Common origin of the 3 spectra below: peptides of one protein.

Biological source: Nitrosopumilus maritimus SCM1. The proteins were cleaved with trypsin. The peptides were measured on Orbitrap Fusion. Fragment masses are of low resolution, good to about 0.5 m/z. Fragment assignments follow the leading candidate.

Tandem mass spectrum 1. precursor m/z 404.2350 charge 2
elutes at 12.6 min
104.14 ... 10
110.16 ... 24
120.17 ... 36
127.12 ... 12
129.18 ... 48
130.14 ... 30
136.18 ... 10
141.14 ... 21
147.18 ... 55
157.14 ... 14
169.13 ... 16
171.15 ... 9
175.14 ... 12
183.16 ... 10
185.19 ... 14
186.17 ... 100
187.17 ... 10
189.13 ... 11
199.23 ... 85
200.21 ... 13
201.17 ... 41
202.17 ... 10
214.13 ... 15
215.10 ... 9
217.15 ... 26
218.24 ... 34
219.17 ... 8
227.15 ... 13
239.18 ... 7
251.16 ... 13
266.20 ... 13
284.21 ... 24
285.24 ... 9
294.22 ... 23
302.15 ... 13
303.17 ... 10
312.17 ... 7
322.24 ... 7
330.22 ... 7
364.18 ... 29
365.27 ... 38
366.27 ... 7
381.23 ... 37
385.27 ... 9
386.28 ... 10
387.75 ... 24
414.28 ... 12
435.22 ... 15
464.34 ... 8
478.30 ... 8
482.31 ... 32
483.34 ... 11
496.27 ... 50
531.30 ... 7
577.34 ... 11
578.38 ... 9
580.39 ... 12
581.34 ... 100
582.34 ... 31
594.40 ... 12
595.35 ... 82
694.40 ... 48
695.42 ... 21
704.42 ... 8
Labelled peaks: 147.18 y1, 218.24 y2, 365.27 y3, 581.34 y5, 694.40 y6, 227.15 b2, 129.18 y1-H2O, 199.23 a2, 120.17 immonium F, 366.27 y3 iso1, 582.34 y5 iso1, 695.42 y6 iso1
Leading candidate: IISEFAK 95%

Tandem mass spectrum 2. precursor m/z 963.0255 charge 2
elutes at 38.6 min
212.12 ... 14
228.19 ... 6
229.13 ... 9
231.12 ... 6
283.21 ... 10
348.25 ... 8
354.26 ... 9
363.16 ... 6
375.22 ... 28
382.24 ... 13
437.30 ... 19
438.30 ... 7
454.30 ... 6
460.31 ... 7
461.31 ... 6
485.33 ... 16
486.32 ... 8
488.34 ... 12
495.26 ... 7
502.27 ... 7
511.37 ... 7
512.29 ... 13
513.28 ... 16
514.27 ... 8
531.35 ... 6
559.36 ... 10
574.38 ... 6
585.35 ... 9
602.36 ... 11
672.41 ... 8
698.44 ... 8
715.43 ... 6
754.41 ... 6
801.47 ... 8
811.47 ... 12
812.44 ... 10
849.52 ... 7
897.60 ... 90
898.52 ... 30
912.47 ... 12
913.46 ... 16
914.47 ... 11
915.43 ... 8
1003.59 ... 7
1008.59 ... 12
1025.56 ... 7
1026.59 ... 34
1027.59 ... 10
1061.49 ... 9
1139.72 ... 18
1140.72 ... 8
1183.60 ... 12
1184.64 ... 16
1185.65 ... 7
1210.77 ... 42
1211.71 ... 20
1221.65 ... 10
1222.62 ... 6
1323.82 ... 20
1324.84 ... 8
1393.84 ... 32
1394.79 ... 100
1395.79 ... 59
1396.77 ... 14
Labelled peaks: 348.25 y4, 461.31 y5, 897.60 y9, 1026.59 y10, 1139.72 y11, 1210.77 y12, 1323.82 y13, 849.52 y16^2, 228.19 b2, 602.36 b5, 715.43 b6, 1008.59 y10-H2O, 585.35 b5-NH3, 698.44 b6-NH3, 898.52 y9 iso1, 1027.59 y10 iso1, 1140.72 y11 iso1, 1211.71 y12 iso1, 1324.84 y13 iso1
Leading candidate: LNPNYIAIEPPELIGSGK 99%

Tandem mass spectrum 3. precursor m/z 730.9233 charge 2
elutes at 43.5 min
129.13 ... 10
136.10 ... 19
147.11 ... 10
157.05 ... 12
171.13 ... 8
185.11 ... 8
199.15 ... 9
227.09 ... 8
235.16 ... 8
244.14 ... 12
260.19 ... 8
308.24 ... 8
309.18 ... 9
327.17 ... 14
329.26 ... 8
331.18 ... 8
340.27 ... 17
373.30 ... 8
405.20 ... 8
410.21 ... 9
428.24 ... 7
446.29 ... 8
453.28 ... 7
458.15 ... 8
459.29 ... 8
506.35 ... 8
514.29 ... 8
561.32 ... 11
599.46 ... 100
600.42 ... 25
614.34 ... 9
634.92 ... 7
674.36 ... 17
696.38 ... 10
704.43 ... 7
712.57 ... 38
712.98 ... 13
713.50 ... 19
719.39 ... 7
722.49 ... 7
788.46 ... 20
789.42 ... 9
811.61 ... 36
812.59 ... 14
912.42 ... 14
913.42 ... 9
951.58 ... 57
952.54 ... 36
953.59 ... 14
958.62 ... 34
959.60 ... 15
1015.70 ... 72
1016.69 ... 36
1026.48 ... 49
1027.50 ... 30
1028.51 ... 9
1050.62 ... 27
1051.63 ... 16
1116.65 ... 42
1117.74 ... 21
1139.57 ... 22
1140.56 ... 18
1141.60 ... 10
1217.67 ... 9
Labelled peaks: 147.11 y1, 260.19 y2, 373.30 y3, 599.46 y5, 712.57 y6, 811.61 y7, 958.62 y8, 1015.70 y9, 1116.65 y10, 1217.67 y11, 157.05 b2, 244.14 b3, 446.29 b5, 959.60 b10, 327.17 b4-H2O, 428.24 b5-H2O, 129.13 a2 or y1-H2O, 600.42 y5 iso1, 812.59 y7 iso1, 1016.69 y9 iso1, 1117.74 y10 iso1
Leading candidate: VGSTTGFVIPELLK 99%

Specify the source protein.
Triosephosphate isomerase (tpiA, A9A2D5).

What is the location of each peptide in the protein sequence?
VGSTTGFVIPELLK (64-77), LNPNYIAIEPPELIGSGK (128-145), IISEFAK (209-215).

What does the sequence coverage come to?
39 out of 218 residues (18%).